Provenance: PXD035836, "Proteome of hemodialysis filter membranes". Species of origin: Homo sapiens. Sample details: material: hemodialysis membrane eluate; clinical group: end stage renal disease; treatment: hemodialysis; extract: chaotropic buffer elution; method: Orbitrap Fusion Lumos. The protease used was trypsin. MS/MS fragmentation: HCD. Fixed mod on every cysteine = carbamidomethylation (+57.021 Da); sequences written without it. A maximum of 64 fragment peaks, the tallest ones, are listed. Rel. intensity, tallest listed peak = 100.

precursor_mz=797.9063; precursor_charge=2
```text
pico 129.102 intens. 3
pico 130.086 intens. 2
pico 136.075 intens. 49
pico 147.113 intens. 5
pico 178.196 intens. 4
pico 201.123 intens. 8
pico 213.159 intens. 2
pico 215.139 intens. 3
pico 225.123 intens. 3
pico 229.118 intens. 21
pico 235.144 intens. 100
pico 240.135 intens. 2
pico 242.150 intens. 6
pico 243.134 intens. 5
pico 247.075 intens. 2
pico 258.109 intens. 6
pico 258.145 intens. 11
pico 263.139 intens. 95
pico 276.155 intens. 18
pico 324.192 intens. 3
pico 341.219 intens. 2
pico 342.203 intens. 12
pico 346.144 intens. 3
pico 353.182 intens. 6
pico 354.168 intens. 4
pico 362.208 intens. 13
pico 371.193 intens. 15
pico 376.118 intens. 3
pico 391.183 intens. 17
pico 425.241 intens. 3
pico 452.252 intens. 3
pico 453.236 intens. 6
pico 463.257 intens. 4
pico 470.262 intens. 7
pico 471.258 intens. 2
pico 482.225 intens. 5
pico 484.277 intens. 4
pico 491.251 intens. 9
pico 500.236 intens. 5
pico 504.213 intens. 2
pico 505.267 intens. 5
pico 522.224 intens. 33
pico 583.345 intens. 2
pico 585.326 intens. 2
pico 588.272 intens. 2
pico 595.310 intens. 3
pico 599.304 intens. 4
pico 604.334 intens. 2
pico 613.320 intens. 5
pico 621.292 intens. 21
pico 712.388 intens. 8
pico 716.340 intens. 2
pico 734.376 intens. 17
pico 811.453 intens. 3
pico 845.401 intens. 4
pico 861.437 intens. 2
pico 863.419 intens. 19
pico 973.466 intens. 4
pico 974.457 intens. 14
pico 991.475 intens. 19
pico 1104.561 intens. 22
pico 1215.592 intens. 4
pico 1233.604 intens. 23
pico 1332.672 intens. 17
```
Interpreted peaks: y1-18 at 129.102; y1-17 at 130.086; Y immonium at 136.075; y1 at 147.113; int(VE-28) at 201.123; int(LV) at 213.159; int(EL-28) at 215.139; int(EL-18) at 225.123; int(VE) at 229.118; a2 at 235.144; int(LQ) at 242.150; int(EL) at 243.134; int(MD) at 247.075; int(QE) at 258.109; y2-18 at 258.145; b2 at 263.139; y2 at 276.155; int(VEL-18) at 324.192; int(VEL) at 342.203; int(VMD) at 346.144; int(ELQ-18) at 353.182; b3 at 362.208; int(ELQ) at 371.193; int(MDE) at 376.118; y3 at 391.183; a4 at 463.257; int(VELQ) at 470.262; int(LQEL) at 484.277; b4 at 491.251; int(ELQE) at 500.236; y4-18 at 504.213; int(YVEL) at 505.267; y4 at 522.224; b5 at 604.334; y5 at 621.292; y6 at 734.376; y7-18 at 845.401; b7 at 861.437; y7 at 863.419; y8-18 at 973.466; y8-17 at 974.457; y8 at 991.475; y9 at 1104.561; y10-18 at 1215.592; y10 at 1233.604; y11 at 1332.672
Call: VYVELQELVMDEK 99%
Modifications: none | Calculated monoisotopic mass: 1593.7960 Da | Share of listed intensity explained: 91% | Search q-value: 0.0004 | Protein: Band 3 anion transport protein (SLC4A1, P02730) | Position in protein: 57-69 | Protein's organism: Homo sapiens